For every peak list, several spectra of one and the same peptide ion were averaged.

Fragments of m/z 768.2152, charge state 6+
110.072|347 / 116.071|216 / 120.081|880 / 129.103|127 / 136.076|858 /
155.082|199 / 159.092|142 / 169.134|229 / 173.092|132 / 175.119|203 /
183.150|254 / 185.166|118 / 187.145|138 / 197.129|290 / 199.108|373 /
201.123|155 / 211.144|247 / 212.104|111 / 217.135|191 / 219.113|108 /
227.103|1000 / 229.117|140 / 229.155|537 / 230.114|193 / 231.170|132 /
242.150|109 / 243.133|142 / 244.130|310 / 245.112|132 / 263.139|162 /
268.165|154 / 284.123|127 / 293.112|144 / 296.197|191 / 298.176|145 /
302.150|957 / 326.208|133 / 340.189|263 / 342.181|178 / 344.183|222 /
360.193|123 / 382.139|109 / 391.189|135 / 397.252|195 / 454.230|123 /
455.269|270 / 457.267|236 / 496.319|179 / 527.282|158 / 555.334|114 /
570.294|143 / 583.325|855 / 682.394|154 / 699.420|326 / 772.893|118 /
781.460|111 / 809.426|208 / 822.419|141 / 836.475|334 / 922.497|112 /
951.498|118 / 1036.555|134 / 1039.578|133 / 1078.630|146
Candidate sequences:
  GSQMQDLTQPQHINTMLYEAELFATLVDEHLVDHPGLAVSR (0.60)
Identified fragments: 120.081: imm. F, 136.076: imm. Y, 110.072: imm. H, 836.475: y8, 699.420: y7, 175.119: y1, 268.165: internal PGL, 682.394: y7-NH3, 822.419: y15++, 951.498: y9, 772.893: y14++, 382.139: internal DEH, 242.150: internal GLA

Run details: The sample material stems from Escherichia coli. Fragmentation was done with HCD.